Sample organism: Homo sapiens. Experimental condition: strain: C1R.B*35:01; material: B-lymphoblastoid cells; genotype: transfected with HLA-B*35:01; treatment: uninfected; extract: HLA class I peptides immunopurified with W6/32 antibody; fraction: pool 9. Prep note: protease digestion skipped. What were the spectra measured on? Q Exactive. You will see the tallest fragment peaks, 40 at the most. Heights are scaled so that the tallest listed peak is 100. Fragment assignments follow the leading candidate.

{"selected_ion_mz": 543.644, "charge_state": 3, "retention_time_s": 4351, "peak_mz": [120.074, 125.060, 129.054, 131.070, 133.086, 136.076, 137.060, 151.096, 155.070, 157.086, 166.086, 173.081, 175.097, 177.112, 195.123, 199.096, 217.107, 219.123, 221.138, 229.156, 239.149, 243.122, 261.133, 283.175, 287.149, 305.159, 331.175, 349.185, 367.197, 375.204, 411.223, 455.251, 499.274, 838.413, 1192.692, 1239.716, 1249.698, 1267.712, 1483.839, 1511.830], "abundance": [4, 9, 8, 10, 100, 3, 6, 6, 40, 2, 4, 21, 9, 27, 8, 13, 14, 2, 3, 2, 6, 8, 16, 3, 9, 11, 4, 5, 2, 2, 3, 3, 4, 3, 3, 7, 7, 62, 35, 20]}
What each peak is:
  1192.69 b10-H2O
  1239.72 a11
  1249.70 b11-H2O
  1267.71 b11
  1483.84 a13
  1511.83 b13
Interpretation: RENVLRILESGPFV (confidence 0.60)
Observed mass: 1627.910 Da